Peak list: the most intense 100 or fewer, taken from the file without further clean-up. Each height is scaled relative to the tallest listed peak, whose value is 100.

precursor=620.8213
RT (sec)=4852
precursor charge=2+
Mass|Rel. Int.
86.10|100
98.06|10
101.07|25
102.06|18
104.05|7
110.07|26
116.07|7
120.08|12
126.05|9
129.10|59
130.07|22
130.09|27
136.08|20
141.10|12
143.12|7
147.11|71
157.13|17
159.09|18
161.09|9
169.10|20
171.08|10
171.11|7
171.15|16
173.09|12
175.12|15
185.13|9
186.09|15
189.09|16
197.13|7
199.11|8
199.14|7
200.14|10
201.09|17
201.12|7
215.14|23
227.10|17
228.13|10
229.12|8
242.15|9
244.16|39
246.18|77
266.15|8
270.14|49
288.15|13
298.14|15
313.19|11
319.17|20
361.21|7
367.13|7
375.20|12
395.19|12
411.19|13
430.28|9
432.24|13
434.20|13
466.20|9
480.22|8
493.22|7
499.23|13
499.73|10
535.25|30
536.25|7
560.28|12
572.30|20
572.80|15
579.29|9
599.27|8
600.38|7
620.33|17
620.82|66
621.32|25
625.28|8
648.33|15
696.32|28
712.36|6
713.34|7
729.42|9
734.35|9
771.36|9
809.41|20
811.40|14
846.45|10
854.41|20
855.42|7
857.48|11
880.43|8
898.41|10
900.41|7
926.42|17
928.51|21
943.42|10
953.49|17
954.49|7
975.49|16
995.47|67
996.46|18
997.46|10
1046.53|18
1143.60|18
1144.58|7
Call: PPAETEAIADVK
Certainty: fairly confident
Other candidates: none
Modified residues: none; Calculated monoisotopic mass: 1239.6347 Da; Precursor mass error: -5.3 ppm; Matched intensity: 44%; Bonds covered: 10 of 11; Measured neutral mass: 1239.628 Da; Termini: one end was not made by the enzyme
What each peak is:
mz,ion
86.10,imm. L/I
246.18,y2
147.11,y1
995.47,b10
620.82,prec++
129.10,y1-H2O
696.32,b7
130.09,y1-NH3
621.32,prec++ isotope
809.41,b8
572.30,y11++
1046.53,y10
102.06,imm. E
1143.60,y11
996.46,b10 isotope
975.49,y9
298.14,int PAE
572.80,y11++ isotope
432.24,y4
395.19,b4
846.45,y8
997.46,b10 2nd isotope
599.27,int PAETEA
625.28,b6
266.15,b3
361.21,y3

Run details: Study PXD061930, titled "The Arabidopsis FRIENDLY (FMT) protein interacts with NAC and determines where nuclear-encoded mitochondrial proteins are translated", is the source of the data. Sample origin: Arabidopsis thaliana. Experimental condition: material: seedlings; time: 8 days growth, 6 h biotin labelling; medium: liquid medium; extract: streptavidin-purified biotinylated proteins, on-bead trypsin digest. Digestion was done with trypsin. Which instrument? Q Exactive Plus.